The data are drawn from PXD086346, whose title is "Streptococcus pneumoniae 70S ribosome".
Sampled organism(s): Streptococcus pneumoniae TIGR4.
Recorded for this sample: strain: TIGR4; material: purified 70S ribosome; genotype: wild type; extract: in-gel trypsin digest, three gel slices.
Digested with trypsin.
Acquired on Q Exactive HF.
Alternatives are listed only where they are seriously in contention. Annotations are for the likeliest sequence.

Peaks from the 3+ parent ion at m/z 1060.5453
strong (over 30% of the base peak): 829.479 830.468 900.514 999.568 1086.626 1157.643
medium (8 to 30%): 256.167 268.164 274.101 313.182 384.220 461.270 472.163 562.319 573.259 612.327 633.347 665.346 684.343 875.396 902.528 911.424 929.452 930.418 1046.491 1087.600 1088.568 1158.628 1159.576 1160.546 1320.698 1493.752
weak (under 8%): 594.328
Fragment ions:
  461.270 y5
  562.319 y6 +T
  633.347 y7 +A
  829.479 y9 +PV
  900.514 y10 +A
  999.568 y11 +V
  1086.626 y12 +S
  1157.643 y13 +A
  1320.698 y14 +Y
  256.167 b3 +IAA
  384.220 b5 +AG
  612.327 b7 +LD
  929.452 b10 +DTT
  1159.576 b12 +MV
  594.328 b7-H2O
  268.164 internal VAP
  274.101 internal TGD
ID: IAAAGLDDTTMVIVTNTGDYASVAPVATGSVAK
Match confidence: fairly high, 90%
Also possible: nothing close
Modified residues: none
Chemical formula: C137H227N35O49S
Bonds covered: 14 of 32
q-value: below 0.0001
Species: Streptococcus pneumoniae
Precursor neutral mass: 3178.614 Da
Residues the ladder does not order: I1-A3, A4-G5, L6-D7, D8-T10, M11-V12, I13-D19, P25-V26, G29-K33